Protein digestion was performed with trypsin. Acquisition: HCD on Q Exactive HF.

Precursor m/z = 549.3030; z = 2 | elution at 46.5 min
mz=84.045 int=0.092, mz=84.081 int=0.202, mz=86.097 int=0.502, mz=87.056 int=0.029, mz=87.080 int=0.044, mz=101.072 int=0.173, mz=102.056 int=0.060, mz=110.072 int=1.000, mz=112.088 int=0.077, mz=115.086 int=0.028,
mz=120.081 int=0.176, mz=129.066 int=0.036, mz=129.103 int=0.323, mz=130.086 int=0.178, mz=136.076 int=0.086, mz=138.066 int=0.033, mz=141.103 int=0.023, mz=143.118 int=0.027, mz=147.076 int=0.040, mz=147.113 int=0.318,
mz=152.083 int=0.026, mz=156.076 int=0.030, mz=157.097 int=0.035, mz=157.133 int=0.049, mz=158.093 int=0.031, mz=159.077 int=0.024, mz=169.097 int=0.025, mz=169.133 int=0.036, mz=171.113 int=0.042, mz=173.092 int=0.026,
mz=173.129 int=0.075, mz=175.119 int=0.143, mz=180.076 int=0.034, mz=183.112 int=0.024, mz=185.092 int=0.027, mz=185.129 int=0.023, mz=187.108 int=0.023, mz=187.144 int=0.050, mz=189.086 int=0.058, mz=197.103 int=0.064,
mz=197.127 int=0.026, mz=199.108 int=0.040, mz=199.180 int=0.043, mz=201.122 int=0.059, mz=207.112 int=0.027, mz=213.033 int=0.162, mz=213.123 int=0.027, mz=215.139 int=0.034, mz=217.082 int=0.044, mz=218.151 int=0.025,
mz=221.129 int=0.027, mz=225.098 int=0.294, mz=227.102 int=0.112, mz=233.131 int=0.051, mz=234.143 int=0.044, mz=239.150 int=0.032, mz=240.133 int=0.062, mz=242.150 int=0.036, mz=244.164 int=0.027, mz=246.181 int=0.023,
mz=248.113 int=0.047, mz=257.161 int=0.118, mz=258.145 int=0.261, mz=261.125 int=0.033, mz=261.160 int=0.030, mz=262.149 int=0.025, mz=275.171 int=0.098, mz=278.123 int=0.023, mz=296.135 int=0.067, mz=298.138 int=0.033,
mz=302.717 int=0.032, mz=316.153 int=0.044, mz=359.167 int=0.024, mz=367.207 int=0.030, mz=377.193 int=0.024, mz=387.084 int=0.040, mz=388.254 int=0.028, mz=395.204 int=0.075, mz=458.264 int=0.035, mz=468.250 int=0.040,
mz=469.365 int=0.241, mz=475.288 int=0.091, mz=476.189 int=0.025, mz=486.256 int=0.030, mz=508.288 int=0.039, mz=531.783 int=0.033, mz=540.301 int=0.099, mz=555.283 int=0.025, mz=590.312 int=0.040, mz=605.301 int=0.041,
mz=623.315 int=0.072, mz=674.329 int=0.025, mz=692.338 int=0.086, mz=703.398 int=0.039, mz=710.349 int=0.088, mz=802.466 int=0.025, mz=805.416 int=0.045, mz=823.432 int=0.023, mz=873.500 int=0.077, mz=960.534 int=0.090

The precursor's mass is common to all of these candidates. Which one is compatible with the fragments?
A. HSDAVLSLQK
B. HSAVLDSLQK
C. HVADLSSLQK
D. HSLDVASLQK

B, i.e. HSAVLDSLQK. Matching the b and y ions to the spectrum gives 10 for A, 16 for B, 8 for C and 10 for D.

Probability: 99%
Peak labels:
- 147.113: y1 +K
- 275.171: y2 +Q
- 388.254: y3 +L
- 475.288: y4 +S
- 590.312: y5 +D
- 703.398: y6 +L
- 802.466: y7 +V
- 873.500: y8 +A
- 960.534: y9 +S
- 225.098: b2 +HS
- 296.135: b3 +A
- 395.204: b4 +V
- 508.288: b5 +L
- 623.315: b6 +D
- 710.349: b7 +S
- 823.432: b8 +L
- 129.103: y1-H2O
- 130.086: y1-NH3
- 257.161: y2-H2O
- 258.145: y2-NH3
- 458.264: y4-NH3
- 278.123: b3-H2O
- 377.193: b4-H2O
- 605.301: b6-H2O
- 692.338: b7-H2O
- 805.416: b8-H2O
- 197.103: a2
- 367.207: a4
- 540.301: prec-H2O++
- 143.118: internal-AV-CO
- 159.077: internal-SA
- 171.113: internal-AV
- 173.129: internal-SL-CO
- 183.112: internal-SL-H2O
- 201.122: internal-SL
- 242.150: internal-LQ
- 84.045: Imm-Q-NH3
- 84.081: Imm-K-NH3
- 86.097: Imm-L/I
- 101.072: Imm-Q
- 110.072: Imm-H